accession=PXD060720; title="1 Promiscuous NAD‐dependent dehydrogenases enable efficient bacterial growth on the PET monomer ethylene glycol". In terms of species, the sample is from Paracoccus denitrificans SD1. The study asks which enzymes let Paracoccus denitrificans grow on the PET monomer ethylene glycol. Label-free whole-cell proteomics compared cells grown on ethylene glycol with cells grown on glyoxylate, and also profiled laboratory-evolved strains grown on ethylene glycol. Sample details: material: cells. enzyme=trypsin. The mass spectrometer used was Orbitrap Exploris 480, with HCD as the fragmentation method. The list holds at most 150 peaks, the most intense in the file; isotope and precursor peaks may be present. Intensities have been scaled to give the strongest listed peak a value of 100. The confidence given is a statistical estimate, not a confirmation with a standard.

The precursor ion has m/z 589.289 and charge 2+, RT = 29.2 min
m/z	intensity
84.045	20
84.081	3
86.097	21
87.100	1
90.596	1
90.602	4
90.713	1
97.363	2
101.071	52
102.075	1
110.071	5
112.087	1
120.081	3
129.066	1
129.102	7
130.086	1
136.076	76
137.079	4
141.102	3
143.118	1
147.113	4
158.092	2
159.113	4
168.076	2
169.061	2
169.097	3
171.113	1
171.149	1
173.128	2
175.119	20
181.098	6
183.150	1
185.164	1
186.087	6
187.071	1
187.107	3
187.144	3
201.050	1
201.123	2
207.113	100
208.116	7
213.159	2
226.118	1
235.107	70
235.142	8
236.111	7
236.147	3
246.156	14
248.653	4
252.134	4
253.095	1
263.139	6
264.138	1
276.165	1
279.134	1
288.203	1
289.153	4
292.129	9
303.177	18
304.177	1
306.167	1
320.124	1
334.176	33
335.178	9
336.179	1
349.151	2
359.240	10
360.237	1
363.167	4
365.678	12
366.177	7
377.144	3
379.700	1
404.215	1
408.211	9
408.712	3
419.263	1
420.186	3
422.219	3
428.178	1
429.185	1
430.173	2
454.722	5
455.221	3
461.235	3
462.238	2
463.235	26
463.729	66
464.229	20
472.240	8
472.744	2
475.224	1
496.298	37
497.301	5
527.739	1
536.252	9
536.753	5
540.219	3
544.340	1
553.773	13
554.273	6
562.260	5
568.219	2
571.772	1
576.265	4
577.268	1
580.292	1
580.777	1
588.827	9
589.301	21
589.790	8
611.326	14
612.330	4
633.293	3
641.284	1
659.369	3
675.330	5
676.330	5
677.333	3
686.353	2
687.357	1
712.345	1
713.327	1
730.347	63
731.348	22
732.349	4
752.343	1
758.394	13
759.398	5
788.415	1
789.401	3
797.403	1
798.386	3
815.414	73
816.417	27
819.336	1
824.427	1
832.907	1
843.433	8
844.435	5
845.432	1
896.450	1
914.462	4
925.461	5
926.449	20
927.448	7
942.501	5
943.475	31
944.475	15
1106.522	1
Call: AYQGFDHIAR - 0.99
Modifications: none | Chemical formula: C53H76N16O15 | Theoretical neutral mass: 1176.5676 Da | Matched intensity: 67% | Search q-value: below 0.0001 | Taxon: Paracoccus denitrificans | Order not shown by the fragments: none
Peaks accounted for: 175.119 y1, 246.156 y2, 359.240 y3, 496.298 y4, 611.326 y5, 306.167 y5++, 758.394 y6, 379.700 y6++, 815.414 y7, 408.211 y7++, 943.475 y8, 472.240 y8++, 553.773 y9++, 235.107 b2, 363.167 b3, 420.186 b4, 819.336 b7, 158.092 y1-NH3, 797.403 y7-H2O, 798.386 y7-NH3, 925.461 y8-H2O, 926.449 y8-NH3, 463.235 y8-H2O++, 463.729 y8-NH3++, 207.113 a2, 580.777 parent-NH3++, 186.087 internal-QG, 253.095 internal-DH, 292.129 internal-YQ, 320.124 internal-GFD, 349.151 internal-YQG, 366.177 internal-DHI, 84.045 imm Q-NH3, 86.097 imm L/I, 101.071 imm Q, 110.071 imm H, 112.087 imm R-NH3, 120.081 imm F, 136.076 imm Y, 87.100 imm L/I isotope, 102.075 imm Q isotope, 137.079 imm Y isotope, 208.116 a2 isotope, 236.111 b2 isotope, 408.712 y7++ isotope, 464.229 y8-NH3++ isotope, 472.744 y8++ isotope, 497.301 y4 isotope, 554.273 y9++ isotope, 612.330 y5 isotope, 816.417 y7 isotope, 927.448 y8-NH3 isotope, 944.475 y8 isotope
Apparently also in the isolation window: AYVLPASGDQR [z=2] - 303.177 y2, 334.176 b3, 475.224 y4, 562.260 y5, 633.293 y6, 730.347 y7, 759.398 b8, 843.433 y8, 942.501 y9